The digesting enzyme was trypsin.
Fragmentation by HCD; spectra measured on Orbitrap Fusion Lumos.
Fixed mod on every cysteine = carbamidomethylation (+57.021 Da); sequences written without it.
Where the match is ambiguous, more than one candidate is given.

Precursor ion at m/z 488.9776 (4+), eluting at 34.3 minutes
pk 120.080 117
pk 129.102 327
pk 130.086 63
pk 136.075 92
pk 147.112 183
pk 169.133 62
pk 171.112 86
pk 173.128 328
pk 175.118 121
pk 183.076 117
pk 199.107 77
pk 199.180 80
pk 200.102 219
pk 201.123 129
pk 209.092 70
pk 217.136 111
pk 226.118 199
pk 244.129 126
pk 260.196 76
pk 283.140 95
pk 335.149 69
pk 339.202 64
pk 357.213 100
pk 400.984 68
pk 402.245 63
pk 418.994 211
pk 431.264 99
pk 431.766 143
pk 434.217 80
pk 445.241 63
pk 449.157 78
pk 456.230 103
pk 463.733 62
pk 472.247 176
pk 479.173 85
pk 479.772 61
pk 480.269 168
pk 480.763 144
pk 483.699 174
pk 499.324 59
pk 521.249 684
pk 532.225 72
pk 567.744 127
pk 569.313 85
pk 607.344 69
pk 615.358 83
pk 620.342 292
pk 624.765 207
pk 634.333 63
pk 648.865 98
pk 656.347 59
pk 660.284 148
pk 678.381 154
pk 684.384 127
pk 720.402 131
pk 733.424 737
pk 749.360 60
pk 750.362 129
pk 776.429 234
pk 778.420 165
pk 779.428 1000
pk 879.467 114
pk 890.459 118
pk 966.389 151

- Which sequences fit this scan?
  1. TMHCHLDAPANAISVCR, almost certain

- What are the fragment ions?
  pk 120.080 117 ?
pk 129.102 327 ?
pk 130.086 63 ?
pk 136.075 92 ?
pk 147.112 183 ?
pk 169.133 62 ?
pk 171.112 86 ?
pk 173.128 328 ?
pk 175.118 121 y1
pk 183.076 117 ?
pk 199.107 77 ?
pk 199.180 80 ?
pk 200.102 219 ?
pk 201.123 129 ?
pk 209.092 70 ?
pk 217.136 111 ?
pk 226.118 199 ?
pk 244.129 126 ?
pk 260.196 76 ?
pk 283.140 95 internal-PAN
pk 335.149 69 y2
pk 339.202 64 ?
pk 357.213 100 ?
pk 400.984 68 ?
pk 402.245 63 ?
pk 418.994 211 ?
pk 431.264 99 ?
pk 431.766 143 ?
pk 434.217 80 y3
pk 445.241 63 ?
pk 449.157 78 ?
pk 456.230 103 ?
pk 463.733 62 ?
pk 472.247 176 ?
pk 479.173 85 ?
pk 479.772 61 ?
pk 480.269 168 ?
pk 480.763 144 ?
pk 483.699 174 b8 2+
pk 499.324 59 ?
pk 521.249 684 y4
pk 532.225 72 b9 2+
pk 567.744 127 b10 2+
pk 569.313 85 ?
pk 607.344 69 ?
pk 615.358 83 ?
pk 620.342 292 ?
pk 624.765 207 b11 2+
pk 634.333 63 y5
pk 648.865 98 ?
pk 656.347 59 ?
pk 660.284 148 b12 2+
pk 678.381 154 ?
pk 684.384 127 ?
pk 720.402 131 ?
pk 733.424 737 ?
pk 749.360 60 ?
pk 750.362 129 ?
pk 776.429 234 ?
pk 778.420 165 ?
pk 779.428 1000 ?
pk 879.467 114 ?
pk 890.459 118 ?
pk 966.389 151 b8

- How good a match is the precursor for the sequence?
  Theory gives m/z 488.9777; the error is then -0.1 ppm.

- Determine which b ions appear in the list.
  b8, b9, b10, b11 and b12.